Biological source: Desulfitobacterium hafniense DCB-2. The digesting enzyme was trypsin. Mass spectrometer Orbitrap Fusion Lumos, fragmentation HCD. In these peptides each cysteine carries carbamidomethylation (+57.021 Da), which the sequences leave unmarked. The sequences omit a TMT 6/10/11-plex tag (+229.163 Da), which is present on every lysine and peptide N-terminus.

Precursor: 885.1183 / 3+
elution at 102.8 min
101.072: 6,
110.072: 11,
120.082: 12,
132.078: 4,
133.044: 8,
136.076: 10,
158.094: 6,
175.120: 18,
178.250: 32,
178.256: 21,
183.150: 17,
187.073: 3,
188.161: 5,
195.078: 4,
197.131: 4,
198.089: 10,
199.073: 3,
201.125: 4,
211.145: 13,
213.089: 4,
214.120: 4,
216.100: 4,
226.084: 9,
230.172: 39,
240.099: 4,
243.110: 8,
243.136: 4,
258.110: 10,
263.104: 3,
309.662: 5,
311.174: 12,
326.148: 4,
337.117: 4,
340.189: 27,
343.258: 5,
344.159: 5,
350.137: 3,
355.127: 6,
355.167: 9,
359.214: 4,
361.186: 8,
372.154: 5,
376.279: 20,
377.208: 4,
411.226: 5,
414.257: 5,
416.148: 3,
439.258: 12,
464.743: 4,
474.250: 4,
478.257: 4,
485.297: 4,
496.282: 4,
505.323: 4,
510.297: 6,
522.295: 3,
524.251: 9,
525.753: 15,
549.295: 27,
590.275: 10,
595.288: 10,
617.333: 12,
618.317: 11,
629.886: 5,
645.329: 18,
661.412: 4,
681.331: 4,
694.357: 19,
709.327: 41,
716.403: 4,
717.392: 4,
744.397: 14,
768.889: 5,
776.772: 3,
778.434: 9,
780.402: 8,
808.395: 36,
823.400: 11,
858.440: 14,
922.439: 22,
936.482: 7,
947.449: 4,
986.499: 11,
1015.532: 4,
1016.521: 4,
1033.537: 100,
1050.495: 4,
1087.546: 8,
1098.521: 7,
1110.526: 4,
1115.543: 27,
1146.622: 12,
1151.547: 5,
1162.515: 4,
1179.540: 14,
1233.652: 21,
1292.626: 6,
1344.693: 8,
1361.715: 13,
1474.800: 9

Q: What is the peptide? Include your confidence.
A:
- M(+15.99)TACVNQEIQSLPLEVAYGER (99%)

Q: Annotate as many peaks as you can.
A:
175.12 y_1
361.19 y_3
524.25 y_4
595.29 y_5
694.36 y_6
823.40 y_7
936.48 y_8
1033.54 y_9
1146.62 y_10
1233.65 y_11
617.33 y_11++
1361.72 y_12
1474.80 y_13
377.21 b_1
478.26 b_2
549.30 b_3
709.33 b_4
808.40 b_5
922.44 b_6
1050.50 b_7
1179.54 b_8
1292.63 b_9
158.09 y_1-NH3
344.16 y_3-NH3
1015.53 y_9-H2O
1016.52 y_9-NH3
1344.69 y_12-NH3
414.26 b_2-CH4SO
485.30 b_3-CH4SO
645.33 b_4-CH4SO
744.40 b_5-CH4SO
858.44 b_6-CH4SO
986.50 b_7-CH4SO
1115.54 b_8-CH4SO
1162.52 b_8-NH3
681.33 a_4
780.40 a_5
1151.55 a_8
183.15 internal LP-CO
187.07 internal GE
198.09 internal QS-H2O
201.13 internal SL
211.15 internal LP
214.12 internal VN
216.10 internal QS
240.10 internal QE-H2O
243.11 internal NQ
243.14 internal EI
258.11 internal QE
340.19 internal PLE
350.14 internal YGE
372.15 internal NQE
439.26 internal PLEV
510.30 internal PLEVA
101.07 immonium Q
133.04 immonium C(cam)
136.08 immonium Y
230.17 cleaved tag

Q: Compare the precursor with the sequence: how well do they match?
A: The m/z calculates to 885.1103, so the error is +9.1 ppm.

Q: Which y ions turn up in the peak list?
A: y1, y3, y4, y5, y6, y7, y8, y9, y10, y11, y12 and y13.